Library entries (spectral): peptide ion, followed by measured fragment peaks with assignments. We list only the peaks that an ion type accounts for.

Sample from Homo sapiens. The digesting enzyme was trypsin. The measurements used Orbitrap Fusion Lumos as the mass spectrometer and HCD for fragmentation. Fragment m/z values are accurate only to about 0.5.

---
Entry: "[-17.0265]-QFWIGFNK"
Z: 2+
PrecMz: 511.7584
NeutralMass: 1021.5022
peak_mz: [231.2, 243.1, 244.1, 259.1, 261.1, 408.2, 417.3, 427.3, 445.2, 446.2, 465.2, 466.2, 530.2, 558.4, 578.3]
abundance: [17, 4, 15, 5, 32, 12, 10, 2, 34, 2, 100, 8, 3, 2, 33]
assignment: ["a(2)+", "y(2)-H2O+", "y(2)-NH3+", "b(2)+", "y(2)+", "y(3)+", "a(3)+", "b(3)-H2O+", "b(3)+", "b(3)+ iso1", "y(4)+", "y(4)+ iso1", "a(4)+", "b(4)+", "y(5)+"]
How sure: near certain